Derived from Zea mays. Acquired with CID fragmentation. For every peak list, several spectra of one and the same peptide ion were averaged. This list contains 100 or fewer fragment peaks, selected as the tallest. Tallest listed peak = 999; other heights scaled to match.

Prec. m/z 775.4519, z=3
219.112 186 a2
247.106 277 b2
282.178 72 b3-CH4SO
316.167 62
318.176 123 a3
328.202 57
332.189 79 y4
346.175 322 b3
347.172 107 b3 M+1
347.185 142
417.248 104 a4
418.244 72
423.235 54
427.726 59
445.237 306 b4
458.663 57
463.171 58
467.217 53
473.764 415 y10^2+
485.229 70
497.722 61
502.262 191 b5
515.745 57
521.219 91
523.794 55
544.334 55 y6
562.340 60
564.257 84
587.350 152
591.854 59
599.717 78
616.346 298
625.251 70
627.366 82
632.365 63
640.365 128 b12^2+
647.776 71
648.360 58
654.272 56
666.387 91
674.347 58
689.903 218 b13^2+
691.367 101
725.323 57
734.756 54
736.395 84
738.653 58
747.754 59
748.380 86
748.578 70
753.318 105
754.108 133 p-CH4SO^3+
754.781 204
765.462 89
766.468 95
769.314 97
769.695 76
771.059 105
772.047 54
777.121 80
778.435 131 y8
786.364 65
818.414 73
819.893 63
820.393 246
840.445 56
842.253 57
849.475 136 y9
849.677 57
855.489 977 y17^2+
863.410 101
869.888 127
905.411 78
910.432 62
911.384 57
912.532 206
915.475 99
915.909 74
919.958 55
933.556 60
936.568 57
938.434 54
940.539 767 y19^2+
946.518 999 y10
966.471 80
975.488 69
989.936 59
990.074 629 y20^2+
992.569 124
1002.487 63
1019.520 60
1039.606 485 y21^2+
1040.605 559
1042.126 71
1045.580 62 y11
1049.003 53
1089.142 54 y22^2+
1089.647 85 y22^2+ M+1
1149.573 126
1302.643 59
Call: M(+15.99)VVVGLPTKPLQVPAFSLVAGGK
Match confidence: firm, 99%
Elemental formula: C108H182N26O28S
Explained intensity: 51%